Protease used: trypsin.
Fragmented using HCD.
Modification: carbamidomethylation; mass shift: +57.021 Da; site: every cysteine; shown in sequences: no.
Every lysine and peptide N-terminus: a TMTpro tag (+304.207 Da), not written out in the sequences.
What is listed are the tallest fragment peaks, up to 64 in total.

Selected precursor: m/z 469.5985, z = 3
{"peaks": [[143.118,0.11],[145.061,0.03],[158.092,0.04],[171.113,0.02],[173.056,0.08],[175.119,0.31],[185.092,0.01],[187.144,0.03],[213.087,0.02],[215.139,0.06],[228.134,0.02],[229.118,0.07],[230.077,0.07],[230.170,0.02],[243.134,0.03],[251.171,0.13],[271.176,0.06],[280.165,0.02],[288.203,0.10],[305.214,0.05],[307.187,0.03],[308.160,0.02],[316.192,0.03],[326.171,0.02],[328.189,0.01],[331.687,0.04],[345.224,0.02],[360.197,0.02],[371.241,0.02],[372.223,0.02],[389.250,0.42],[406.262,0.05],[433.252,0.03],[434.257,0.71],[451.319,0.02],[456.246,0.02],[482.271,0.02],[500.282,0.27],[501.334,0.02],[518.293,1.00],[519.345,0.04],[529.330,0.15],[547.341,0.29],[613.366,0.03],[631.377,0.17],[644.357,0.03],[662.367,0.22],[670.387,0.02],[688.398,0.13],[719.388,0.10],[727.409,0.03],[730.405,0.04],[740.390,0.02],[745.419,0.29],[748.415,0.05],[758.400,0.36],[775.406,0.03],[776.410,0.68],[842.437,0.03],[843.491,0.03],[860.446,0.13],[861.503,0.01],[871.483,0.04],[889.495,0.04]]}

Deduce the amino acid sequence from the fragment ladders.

The precursor sits at m/z 469.5985 with charge 3+, so the neutral mass is 1405.774 Da.

y ladder from the C-terminus, baseline water + proton = 19.018:
y1 175.119: +156.101 = R
y2 288.203: +113.084 = L/I
y3 389.250: +101.047 = T
y4 518.293: +129.043 = E
y5 631.377: +113.084 = L/I
y6 688.398: +57.021 = G
y7 745.419: +57.021 = G
y8 860.446: +115.027 = D
Last y ion to MH+: 546.33 = possibly E + L/I, after taking off the terminal +304.21

The b-ion series, read from the N-terminus, with a start of 1.007 (one proton):
b1 434.257: +433.250 = E with the terminal +304.21
b2 547.341: +113.084 = L/I
b3 662.367: +115.026 = D
b4 719.388: +57.021 = G
b5 776.410: +57.022 = G
b6 889.495: +113.085 = L/I

Spectrum assigned to EIDGGLETLR (calc. 1405.774 Da). The ladders do not distinguish L from I.

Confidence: 0.99
Peak assignments:
518.293: y4
434.257: b1
776.410: b5
389.250: y3
758.400: b5-H2O
175.119: y1
547.341: b2
745.419: y7
500.282: y4-H2O
662.367: b3
631.377: y5
529.330: b2-H2O
860.446: y8
688.398: y6
143.118: internal-GL-CO
719.388: b4
288.203: y2
173.056: internal-DG
230.077: internal-DGG
229.118: internal-ID
215.139: internal-TL
271.176: y2-NH3
406.262: a1
305.214: whole tag
748.415: a5
158.092: y1-NH3
871.483: b6-H2O
519.345: a2
889.495: b6
243.134: internal-LE
842.437: y8-H2O
613.366: y5-H2O
307.187: y5-H2O^2+
187.144: internal-TL-CO
316.192: y5^2+
145.061: internal-DG-CO
644.357: b3-H2O
727.409: y7-H2O
371.241: y3-H2O
171.113: internal-GL
372.223: y3-NH3
670.387: y6-H2O
228.134: internal-GGL
861.503: a6